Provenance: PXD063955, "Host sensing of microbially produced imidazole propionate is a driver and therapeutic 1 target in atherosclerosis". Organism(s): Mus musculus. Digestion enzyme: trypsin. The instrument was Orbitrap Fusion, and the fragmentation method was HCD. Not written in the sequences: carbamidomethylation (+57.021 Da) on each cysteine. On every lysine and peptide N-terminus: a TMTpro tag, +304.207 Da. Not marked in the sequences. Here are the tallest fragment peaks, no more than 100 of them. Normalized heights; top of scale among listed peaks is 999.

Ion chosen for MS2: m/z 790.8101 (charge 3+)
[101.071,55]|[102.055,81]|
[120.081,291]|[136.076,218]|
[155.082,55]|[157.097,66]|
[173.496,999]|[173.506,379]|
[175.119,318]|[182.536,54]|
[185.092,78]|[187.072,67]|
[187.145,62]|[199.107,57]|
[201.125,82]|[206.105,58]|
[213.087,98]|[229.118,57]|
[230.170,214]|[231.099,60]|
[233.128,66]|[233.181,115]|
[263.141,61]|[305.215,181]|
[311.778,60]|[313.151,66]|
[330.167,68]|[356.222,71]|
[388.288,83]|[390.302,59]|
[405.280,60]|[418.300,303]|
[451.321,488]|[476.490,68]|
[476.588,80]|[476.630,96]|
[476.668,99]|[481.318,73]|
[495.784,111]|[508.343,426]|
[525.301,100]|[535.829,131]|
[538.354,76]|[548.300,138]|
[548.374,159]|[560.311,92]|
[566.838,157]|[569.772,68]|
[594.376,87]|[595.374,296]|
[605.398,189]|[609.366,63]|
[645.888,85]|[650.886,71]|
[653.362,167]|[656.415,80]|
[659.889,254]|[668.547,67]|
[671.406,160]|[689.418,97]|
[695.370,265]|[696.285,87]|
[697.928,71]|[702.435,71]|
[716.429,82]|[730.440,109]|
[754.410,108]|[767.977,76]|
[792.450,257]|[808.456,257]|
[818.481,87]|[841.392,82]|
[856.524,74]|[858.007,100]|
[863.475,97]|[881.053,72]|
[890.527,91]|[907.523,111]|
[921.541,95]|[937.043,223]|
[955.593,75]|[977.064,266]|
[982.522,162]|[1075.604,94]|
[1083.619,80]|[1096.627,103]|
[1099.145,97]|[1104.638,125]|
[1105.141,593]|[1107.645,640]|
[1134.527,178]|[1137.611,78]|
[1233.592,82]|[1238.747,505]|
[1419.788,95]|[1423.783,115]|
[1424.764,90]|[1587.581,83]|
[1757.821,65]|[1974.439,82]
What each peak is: y12 = 1238.747, y1 = 175.119, b1 = 418.300, y19(2+) = 977.064, b5 = 792.450, b16(2+) = 937.043, tag ion = 305.215, b8(2+) = 566.838, b14(2+) = 858.007, y13-NH3(2+) = 689.418, b6 = 863.475, y6 = 656.415, y9 = 955.593, y8 = 856.524, y4-NH3 = 481.318, y13(2+) = 697.928, a1 = 390.302
Sequence: LTSADALRPSVVSITGPLIR (confidence 0.99)
PTMs: only the fixed ones | Formula: C99[13C]7H185N27[15N]2O31 | Precursor mass error: +5.0 ppm | Share of listed intensity explained: 20% | Bonds covered: 10 of 19 | Protein: Stalled ribosome sensor GCN1 (Gcn1, E9PVA8) | Observed mass: 2369.408 Da | Order not shown by the fragments: T2-D5, P9-V11, S13-I14, T15-G16, P17-I19